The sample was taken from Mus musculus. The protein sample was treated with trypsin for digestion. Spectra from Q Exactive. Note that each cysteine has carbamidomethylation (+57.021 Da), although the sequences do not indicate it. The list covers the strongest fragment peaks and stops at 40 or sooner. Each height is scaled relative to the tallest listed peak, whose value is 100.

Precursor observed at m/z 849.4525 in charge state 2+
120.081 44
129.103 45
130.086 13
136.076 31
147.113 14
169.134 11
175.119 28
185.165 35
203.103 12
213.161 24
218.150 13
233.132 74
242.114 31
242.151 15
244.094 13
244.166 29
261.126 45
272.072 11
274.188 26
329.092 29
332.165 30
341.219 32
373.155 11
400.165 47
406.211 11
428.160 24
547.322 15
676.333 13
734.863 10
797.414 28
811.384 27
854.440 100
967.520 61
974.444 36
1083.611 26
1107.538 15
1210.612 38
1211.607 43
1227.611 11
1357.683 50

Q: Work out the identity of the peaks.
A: y_1 +R at 175.119, y_5 at 547.322, y_7 +SY at 797.414, y_8 +G at 854.440, y_9 +I at 967.520, y_11 +NE at 1210.612, y_12 +F at 1357.683, b_2 +VL at 213.161, b_3 +Q at 341.219, y_13-NH3(2+) at 734.863, a_2 at 185.165, int(TT) at 203.103, int(LQ) at 242.151, int(NE) at 244.094, imm F at 120.081, imm Y at 136.076, y_11 13C at 1211.607

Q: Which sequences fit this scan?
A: VLQFNEIGSYGITTR (99%)

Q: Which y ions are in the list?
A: y1, y5, y7, y8, y9, y11 and y12.

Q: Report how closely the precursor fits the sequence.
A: theoretical_mz=849.4465; error=+7.1 ppm.

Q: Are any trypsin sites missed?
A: No missed cleavages.

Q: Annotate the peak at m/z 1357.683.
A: That's y_12 at m/z 1357.683, in other words the last 12 residues (FNEIGSYGITTR), charge 1+.